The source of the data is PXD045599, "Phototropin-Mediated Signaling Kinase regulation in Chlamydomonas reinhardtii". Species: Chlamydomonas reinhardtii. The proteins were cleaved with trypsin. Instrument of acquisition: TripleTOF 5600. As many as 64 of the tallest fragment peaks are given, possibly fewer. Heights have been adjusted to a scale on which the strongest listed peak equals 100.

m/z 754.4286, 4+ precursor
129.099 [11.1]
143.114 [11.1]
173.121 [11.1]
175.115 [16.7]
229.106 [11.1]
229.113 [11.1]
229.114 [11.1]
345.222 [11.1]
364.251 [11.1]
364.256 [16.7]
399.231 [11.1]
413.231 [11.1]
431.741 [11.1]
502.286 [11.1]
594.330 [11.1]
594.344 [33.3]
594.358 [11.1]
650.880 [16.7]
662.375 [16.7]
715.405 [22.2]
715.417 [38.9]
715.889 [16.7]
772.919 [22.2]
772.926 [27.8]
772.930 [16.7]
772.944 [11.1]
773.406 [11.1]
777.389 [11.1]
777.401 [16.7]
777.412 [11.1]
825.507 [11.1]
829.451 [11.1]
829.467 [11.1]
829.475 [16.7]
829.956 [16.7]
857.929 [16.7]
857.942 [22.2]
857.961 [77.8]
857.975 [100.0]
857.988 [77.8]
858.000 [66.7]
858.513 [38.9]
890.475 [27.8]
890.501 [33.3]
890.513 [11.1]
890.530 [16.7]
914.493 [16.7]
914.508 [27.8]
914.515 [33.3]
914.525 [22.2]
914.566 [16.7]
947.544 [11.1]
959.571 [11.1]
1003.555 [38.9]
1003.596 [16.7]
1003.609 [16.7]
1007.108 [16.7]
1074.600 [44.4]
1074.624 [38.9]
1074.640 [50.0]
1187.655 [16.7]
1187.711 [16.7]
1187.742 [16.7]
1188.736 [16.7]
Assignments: 345.222 y3 +VAR; 173.121 y3(2+); 364.251 y6(2+) +RLI; 594.330 y10(2+); 715.405 y12(2+) +EL; 772.919 y13(2+) +D; 829.451 y14(2+) +L; 914.493 y16(2+) +LG; 777.389 b6; 890.475 b7 +I; 1003.555 b8 +I; 502.286 b8(2+); 1074.600 b9 +A; 1187.655 b10 +I; 594.344 b10(2+); 650.880 b11(2+) +L; 857.961 b15(2+); 914.508 b16(2+) +L; 825.507 y7-NH3; 829.956 y14(2+) iso1
Matches: {"YKELQDIIAILGLDELSEEDRLIVAR": "90%"}
Modified residues: none
Formula: C134H224N34O44
Theoretical neutral mass: 3013.6336 Da
Precursor mass error: +17.1 ppm
Explained intensity: 31%
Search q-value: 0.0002
Measured neutral mass: 3013.685 Da
Order not fixed by the main ion series: Y1-D6, S17-D20, R21-I23, V24-R26